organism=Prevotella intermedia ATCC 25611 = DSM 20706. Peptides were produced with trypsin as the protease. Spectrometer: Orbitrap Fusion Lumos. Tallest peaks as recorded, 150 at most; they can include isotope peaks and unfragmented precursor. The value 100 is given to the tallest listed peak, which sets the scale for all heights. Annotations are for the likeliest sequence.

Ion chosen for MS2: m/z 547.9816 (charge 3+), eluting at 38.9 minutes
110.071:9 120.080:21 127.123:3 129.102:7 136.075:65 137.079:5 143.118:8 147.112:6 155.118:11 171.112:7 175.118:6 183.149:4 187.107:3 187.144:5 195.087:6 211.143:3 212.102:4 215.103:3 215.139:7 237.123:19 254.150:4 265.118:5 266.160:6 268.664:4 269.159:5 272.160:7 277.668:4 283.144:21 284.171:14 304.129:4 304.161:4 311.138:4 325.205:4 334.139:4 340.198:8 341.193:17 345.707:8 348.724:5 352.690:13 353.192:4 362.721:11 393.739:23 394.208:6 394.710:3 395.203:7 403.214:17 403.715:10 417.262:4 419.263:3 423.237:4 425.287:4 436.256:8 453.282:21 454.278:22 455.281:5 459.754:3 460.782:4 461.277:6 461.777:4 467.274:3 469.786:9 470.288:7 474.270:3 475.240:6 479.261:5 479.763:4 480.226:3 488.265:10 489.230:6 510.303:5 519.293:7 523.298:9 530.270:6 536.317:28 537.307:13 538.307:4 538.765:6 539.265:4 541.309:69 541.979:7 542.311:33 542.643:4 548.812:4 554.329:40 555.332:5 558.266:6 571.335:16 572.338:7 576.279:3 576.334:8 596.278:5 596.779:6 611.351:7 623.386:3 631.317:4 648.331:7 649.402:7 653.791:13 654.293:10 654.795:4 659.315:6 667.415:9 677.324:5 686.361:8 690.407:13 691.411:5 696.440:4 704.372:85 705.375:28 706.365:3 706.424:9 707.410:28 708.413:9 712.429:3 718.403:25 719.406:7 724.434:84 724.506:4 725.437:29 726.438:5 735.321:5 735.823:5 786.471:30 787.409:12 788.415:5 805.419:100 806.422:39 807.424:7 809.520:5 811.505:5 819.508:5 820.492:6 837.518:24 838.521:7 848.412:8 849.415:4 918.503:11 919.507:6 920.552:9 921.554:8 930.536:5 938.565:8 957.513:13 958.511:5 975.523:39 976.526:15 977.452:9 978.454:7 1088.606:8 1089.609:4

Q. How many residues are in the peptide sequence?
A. Its length is 15 residues.

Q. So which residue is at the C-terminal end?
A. K = lysine.

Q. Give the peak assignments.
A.
y1 147.112
y2 284.171
y3 341.193
y4 454.278
y5 541.309
y6 704.372
y6++ 352.690
y7 805.419
y7++ 403.214
y8 918.503
y8++ 459.754
y9 975.523
y9++ 488.265
y10 1088.606
b1 155.118
b2 269.159
b3 340.198
b4 453.282
b5 554.329
b5++ 277.668
b6 667.415
b7 724.434
b7++ 362.721
b8 837.518
b8++ 419.263
b9 938.565
b9++ 469.786
y1-H2O 129.102
y2-H2O 266.160
y5-H2O 523.298
y6-H2O 686.361
y7-H2O 787.409
y7-H2O++ 394.208
y9-H2O 957.513
y9-H2O++ 479.261
b4-NH3 436.256
b5-H2O 536.317
b5-NH3 537.307
b5-H2O++ 268.664
b6-H2O 649.402
b6-H2O++ 325.205
b7-H2O 706.424
b7-NH3 707.410
b8-H2O 819.508
b8-NH3 820.492
b9-H2O 920.552
b9-H2O++ 460.782
b9-NH3++ 461.277
a1 127.123
a4 425.287
a7 696.440
a8 809.520
parent-H2O+++ 541.979
int(LG-CO) 143.118
int(LG) 171.112
int(IT-CO) 187.144
int(GH) 195.087
int(IT) 215.139
int(TY-CO) 237.123
int(TLG-H2O) 254.150
int(TY) 265.118
int(TLG) 272.160
int(SLGH) 395.203
Imm-H 110.071
Imm-Y 136.075
Imm-Y iso1 137.079
y6++ iso1 353.192
y7-H2O++ iso1 394.710
y7++ iso1 403.715
y4 iso1 455.281
b9-NH3++ iso1 461.777
b9++ iso1 470.288
y9-H2O++ iso1 479.763
b5-NH3 iso1 538.307
y5 iso1 542.311
b5 iso1 555.332
y6 iso1 705.375
b7-NH3 iso1 708.413
b7 iso1 725.437
b7 iso2 726.438
y7-H2O iso1 788.415
y7 iso1 806.422
y7 iso2 807.424
b8 iso1 838.521
y8 iso1 919.507
b9-H2O iso1 921.554
y9-H2O iso1 958.511
y9 iso1 976.526
y10 iso1 1089.609

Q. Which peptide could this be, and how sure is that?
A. [Delta:H(2)C(2)]-KNAITLGLTYSLGHK
Certainty: 90%
Other possibilities: none found